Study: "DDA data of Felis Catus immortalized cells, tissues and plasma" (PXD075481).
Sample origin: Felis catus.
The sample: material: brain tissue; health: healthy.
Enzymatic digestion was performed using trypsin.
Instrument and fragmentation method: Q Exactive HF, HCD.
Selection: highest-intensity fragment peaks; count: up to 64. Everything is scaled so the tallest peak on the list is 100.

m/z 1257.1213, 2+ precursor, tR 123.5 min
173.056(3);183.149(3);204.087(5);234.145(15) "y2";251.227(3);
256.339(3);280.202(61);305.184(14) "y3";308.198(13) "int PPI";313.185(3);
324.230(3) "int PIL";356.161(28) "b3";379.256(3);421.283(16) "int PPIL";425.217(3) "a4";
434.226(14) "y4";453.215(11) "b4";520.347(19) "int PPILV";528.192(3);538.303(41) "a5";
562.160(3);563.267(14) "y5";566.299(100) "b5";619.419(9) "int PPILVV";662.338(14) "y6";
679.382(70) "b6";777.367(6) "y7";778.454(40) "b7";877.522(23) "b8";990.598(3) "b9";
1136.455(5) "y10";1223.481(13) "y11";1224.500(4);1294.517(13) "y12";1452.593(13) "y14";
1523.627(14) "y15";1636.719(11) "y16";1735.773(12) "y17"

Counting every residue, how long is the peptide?
A total of 24 residues.

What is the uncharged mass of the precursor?
2512.228 Da, from (m/z − 1.00728) × 2.

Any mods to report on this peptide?
Yes, report cyclisation to pyroglutamate on the N-terminus.

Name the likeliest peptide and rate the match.
(pyro)-QFPPILVVLASAASEDDDVEEASK (99%)

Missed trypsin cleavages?
No missed cleavages.

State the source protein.
VWFA domain-containing protein (COL6A6, A0ABI7ZNB0), residues 132 to 155.

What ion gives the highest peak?
m/z 566.299 corresponds to b5, i.e. the first 5 residues (QFPPI), charge 1+.